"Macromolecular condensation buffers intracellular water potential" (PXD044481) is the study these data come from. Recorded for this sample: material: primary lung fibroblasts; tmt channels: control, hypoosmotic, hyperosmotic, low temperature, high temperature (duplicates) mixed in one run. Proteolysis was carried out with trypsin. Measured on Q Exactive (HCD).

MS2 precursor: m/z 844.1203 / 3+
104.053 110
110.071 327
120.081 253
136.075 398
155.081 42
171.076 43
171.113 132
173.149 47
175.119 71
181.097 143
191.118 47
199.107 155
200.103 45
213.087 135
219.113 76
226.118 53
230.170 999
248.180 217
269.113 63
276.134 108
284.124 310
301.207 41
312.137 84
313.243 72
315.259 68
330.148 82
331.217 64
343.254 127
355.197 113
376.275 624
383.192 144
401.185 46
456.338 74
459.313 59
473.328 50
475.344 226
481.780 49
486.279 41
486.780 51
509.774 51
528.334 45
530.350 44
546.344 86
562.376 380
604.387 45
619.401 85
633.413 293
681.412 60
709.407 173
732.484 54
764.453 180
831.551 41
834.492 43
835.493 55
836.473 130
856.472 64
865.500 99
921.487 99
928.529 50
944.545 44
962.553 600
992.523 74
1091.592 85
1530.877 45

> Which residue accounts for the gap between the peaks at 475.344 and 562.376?
Spacing 87.032 -> serine (S), residue mass 87.032.

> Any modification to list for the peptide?
Yep: a TMT 6/10/11-plex tag on K4 and a TMT 6/10/11-plex tag on K20.

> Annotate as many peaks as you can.
230.17  tag ion
376.28  y1
962.55  y7
136.08  imm Y
562.38  y3
284.12  internal PDA
633.41  y4
120.08  imm F
475.34  y2
764.45  y5
709.41  b4
199.11  internal PT
383.19  internal PDAV
181.10  internal PT-H2O
213.09  internal PD
171.11  internal AV
104.05  imm M
276.13  internal FAG
921.49  b6
865.50  y6
546.34  internal STK(tmt)
1091.59  b8
312.14  internal MPT-H2O
330.15  internal MPT
219.11  internal FA
992.52  b7
681.41  a4
459.31  internal TK(tmt)
481.78  y7²⁺
191.12  internal FA-CO
401.19  internal AMPT
528.33  internal STK(tmt)-H2O
200.10  internal AGA
944.55  y7-H2O

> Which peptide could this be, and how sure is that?
* YSTK(tmt)PDAVFAGAMPTMASVK(tmt) | 99%